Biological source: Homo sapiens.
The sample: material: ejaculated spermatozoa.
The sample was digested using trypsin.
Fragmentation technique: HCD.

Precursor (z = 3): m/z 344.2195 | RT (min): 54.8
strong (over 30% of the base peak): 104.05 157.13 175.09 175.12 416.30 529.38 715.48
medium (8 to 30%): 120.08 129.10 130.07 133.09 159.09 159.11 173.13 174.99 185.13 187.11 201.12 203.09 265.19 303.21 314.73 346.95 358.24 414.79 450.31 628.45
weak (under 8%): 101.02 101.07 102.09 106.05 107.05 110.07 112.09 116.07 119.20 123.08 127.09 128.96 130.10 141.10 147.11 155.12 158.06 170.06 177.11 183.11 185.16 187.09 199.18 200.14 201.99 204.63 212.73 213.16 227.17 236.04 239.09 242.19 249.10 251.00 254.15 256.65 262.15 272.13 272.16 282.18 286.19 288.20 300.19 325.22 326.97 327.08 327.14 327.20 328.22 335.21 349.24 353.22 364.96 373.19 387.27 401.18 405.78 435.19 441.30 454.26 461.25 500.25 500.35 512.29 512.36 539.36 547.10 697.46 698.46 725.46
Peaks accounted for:
imm M	104.05
y6	715.48
int. AL-CO	157.13
y4	529.38
y3	416.30
y1	175.12
a2	175.09
y5	628.45
int. AL	185.13
y6²⁺	358.24
y2	303.21
int. SV-CO	159.11
int. LS	201.12
y7²⁺	414.79
y5²⁺	314.73
y4²⁺	265.19
int. LS-CO	173.13
y8²⁺	450.31
b2	203.09
int. SV	187.11
int. LSV-H2O	282.18
int. ALS-H2O	254.15
int. LSV	300.19
int. ALS	272.16
y6-NH3	698.46
y2-NH3	286.19
y8-H2O²⁺	441.30
y4-NH3	512.36
int. LK	242.19
y6-H2O²⁺	349.24
imm R-NH3	112.09
int. VL-CO	185.16
int. LS-H2O	183.11
int. VL	213.16
y7-H2O²⁺	405.78
y3-NH3²⁺	200.14
Top hit: MALSVLLKR
ID confidence: firm, 99%
Elemental formula: C46H87N13O11S
Theoretical neutral mass: 1029.6369 Da
Matched intensity: 76%
Bonds covered: 8 of 8
Protein match: Protein MON2 homolog (MON2, Q7Z3U7)
Position in protein: 1606-1614
Precursor neutral mass: 1029.637 Da